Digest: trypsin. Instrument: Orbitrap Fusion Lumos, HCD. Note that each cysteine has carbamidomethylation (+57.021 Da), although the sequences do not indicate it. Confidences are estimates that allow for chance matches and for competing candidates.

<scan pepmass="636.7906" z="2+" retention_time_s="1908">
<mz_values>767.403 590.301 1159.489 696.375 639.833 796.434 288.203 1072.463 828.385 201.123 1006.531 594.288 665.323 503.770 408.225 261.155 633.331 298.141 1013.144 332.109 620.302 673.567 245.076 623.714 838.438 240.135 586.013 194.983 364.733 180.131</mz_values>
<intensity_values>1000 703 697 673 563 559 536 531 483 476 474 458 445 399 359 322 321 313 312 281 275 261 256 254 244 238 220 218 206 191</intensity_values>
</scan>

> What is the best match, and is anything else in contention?
ISDEYAADFNK, 0.99

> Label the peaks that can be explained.
201.123 -> b2 | 261.155 -> y2 | 298.141 -> b3-H2O | 332.109 -> SDE internal | 408.225 -> y3 | 594.288 -> y5 | 665.323 -> y6 | 828.385 -> y7 | 1072.463 -> y9 | 1159.489 -> y10